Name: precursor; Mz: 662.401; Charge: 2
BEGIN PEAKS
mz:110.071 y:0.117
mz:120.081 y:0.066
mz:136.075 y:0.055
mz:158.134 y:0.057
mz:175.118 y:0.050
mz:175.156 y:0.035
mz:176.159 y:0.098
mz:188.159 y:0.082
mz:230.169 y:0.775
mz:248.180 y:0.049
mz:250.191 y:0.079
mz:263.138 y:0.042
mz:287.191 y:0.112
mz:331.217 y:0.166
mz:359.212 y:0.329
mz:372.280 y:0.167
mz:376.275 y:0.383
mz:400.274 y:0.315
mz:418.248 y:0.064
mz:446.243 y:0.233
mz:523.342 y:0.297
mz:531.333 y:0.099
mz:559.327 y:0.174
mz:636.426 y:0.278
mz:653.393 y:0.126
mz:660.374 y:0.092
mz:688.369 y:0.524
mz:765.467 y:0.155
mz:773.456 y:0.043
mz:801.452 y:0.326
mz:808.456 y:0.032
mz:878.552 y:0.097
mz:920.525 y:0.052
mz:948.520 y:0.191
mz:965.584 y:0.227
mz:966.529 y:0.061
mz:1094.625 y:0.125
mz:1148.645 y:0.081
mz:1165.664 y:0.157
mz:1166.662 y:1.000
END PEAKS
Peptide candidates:
  [TMT6plex]-ESLELFK[TMT6plex] (prob. 0.99)
Mods: a TMT 6/10/11-plex tag on the N-terminus and a TMT 6/10/11-plex tag on K7
Elemental formula: C56[13C]8H104N10[15N]2O17
Calculated mass: 1322.7851 Da
Backbone bonds with an ion: 6 of 6
Neutral mass: 1322.787 Da
Peak assignments: 120.081 (imm F), 230.169 (cleaved tag), 331.217 (a_1), 359.212 (b_1), 376.275 (y_1), 418.248 (a_2), 446.243 (b_2), 523.342 (y_2), 531.333 (a_3), 559.327 (b_3), 636.426 (y_3), 653.393 (precursor-H2O^2), 660.374 (a_4), 688.369 (b_4), 765.467 (y_4), 773.456 (a_5), 801.452 (b_5), 878.552 (y_5), 920.525 (a_6), 948.520 (b_6), 965.584 (y_6)

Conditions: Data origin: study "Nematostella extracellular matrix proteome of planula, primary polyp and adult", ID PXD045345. Species of origin: Nematostella vectensis. Proteins were digested with trypsin. What were the spectra measured on? Q Exactive.